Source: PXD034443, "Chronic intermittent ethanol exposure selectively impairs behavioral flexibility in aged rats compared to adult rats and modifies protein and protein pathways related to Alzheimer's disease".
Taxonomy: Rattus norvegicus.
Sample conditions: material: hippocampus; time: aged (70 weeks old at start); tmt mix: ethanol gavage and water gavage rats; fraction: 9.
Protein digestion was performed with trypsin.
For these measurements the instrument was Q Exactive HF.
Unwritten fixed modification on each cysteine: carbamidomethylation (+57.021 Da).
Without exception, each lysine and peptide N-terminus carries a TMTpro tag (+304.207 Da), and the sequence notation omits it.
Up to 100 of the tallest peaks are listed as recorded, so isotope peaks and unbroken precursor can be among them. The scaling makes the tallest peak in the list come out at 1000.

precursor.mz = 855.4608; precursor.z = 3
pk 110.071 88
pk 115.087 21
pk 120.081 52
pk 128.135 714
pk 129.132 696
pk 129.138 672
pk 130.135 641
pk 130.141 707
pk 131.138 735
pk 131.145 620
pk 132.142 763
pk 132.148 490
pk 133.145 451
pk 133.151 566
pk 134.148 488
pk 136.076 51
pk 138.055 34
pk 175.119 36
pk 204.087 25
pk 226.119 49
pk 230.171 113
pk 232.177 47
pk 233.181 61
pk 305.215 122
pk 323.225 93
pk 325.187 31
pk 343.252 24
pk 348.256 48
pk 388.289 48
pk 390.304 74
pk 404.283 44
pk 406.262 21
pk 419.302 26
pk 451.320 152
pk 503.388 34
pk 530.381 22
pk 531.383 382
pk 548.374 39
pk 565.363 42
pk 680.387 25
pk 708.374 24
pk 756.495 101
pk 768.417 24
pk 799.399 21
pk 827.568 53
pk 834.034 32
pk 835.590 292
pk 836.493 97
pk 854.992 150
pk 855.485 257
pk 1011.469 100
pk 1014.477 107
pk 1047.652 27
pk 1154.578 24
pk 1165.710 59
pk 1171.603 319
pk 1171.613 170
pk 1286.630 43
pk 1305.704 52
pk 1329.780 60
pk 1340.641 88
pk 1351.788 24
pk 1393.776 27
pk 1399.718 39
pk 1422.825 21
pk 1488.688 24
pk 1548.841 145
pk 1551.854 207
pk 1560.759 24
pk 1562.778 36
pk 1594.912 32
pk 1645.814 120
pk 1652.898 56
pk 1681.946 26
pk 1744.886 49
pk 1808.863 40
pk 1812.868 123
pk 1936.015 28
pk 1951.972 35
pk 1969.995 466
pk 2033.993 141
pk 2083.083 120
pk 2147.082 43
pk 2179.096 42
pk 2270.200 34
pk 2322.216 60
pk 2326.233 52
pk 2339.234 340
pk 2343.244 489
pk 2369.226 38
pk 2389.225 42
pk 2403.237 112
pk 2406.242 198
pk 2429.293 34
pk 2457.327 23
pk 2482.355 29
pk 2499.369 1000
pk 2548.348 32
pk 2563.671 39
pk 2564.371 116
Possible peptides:
* LLPQVM[+15.9949]YLDGYDRDNK - almost certain, 99%
Elemental formula: C102[13C]14H184N24[15N]4O34S
Share of listed intensity explained: 64%
Bond coverage: 11 of 15
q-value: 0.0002
From protein: Acidic leucine-rich nuclear phosphoprotein 32 family member A (Anp32a, P49911)
Residues: 138-153
Taxon: Rattus norvegicus
Measured neutral mass: 2563.361 Da
Order not shown by the fragments: P3-Q4, V5-M6, G10-D12
Fragment assignments:
128.135	reporter
129.132	reporter
129.138	reporter
130.135	reporter
130.141	reporter
131.138	reporter
131.145	reporter
132.142	reporter
132.148	reporter
133.145	reporter
133.151	reporter
134.148	reporter
136.076	imm. Y
305.215	whole tag
325.187	int. PQV
390.304	a1
451.320	y1
503.388	a2
531.383	b2
565.363	y2
680.387	y3
756.495	b4
836.493	y4
1154.578	y7-NH3
1171.603	y7
1286.630	y8
1329.780	b9-CH4SO
1393.776	b9
1399.718	y9
1562.778	y10
1645.814	y11-CH4SO
1744.886	y12-CH4SO
1936.015	b14-CH4SO
1969.995	y14-CH4SO
2033.993	y14
2083.083	y15-CH4SO
2147.082	y15
2564.371	p